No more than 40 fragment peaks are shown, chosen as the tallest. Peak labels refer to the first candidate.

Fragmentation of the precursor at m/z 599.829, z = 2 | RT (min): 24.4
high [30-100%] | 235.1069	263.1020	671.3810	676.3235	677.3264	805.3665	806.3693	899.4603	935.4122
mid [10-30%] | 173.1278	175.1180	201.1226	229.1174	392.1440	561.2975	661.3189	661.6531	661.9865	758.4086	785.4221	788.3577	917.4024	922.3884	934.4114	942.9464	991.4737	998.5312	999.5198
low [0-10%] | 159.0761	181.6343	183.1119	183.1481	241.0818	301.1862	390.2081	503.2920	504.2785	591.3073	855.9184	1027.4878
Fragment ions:
ion	m/z
y1 +R	175.1180
y3 +QS	390.2081
y4 +L	503.2920
y6 +PA	671.3810
y7 +N	785.4221
y8 +N	899.4603
y9 +V	998.5312
b2 +SL	201.1226
b2-H2O	183.1119
a2	173.1278
Match: SLVNNPALQSR
Probability: 0.99
Molecular formula: C50H87N17O17
Intensity explained: 25%
Organism: Saccharomyces cerevisiae
Neutral mass: 1197.643 Da
Termini: one end was not made by the enzyme
Residues the ladder does not order: S1-L2, P6-A7, Q9-S10

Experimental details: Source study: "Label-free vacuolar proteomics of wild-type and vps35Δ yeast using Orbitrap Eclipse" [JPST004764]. The sample was taken from Saccharomyces cerevisiae. Experimental condition: strain: BY4741; material: isolated vacuoles; genotype: vps35 deletion; time: stationary phase. The sample was digested using trypsin. Run on Orbitrap Eclipse, fragmented with HCD.